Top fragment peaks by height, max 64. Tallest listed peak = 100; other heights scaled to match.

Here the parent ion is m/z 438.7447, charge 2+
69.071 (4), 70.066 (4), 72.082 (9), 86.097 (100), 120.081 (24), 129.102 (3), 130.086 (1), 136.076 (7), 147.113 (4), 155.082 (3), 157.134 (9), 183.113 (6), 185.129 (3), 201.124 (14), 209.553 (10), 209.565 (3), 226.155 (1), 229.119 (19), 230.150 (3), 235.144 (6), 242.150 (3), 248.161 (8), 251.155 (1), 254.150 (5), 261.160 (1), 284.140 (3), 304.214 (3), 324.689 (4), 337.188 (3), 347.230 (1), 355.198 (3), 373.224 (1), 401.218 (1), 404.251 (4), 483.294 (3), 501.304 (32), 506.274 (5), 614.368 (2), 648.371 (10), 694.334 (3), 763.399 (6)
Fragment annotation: 147.113 [y1], 248.161 [y2], 347.230 [y3], 404.251 [y4], 501.304 [y5], 251.155 [y5++], 648.371 [y6], 324.689 [y6++], 763.399 [y7], 229.119 [b2], 129.102 [y1-H2O], 130.086 [y1-NH3], 230.150 [y2-H2O], 483.294 [y5-H2O], 242.150 [y5-H2O++], 201.124 [a2], 155.082 [PG internal], 254.150 [PGV internal], 355.198 [PGVT internal], 401.218 [FPGV internal], 70.066 [imm P], 72.082 [imm V], 86.097 [imm L/I], 120.081 [imm F]
Candidates:
1. IDFPGVTK 99%
Modified residues: none
Calculated mass: 875.4753 Da
Precursor error: -0.5 ppm
Matched intensity: 79%
Cleavages seen: 7 of 7
Protein: Slr1501 protein (slr1501, P72625)
Residues: 212-219
Observed mass: 875.475 Da
Residues the ladder does not order: none

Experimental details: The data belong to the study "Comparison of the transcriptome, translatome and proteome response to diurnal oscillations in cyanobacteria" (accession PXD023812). Source organism: Synechocystis sp. PCC 6803 substr. GT-I. Sample details: strain: PCC 6803 substrain GT-I; material: cells; medium: BG-11; setting: turbidostat photobioreactor, artificial day-night light regime, 7% CO2. Proteins were digested with trypsin. MS2 spectra: HCD, acquired on Q Exactive HF.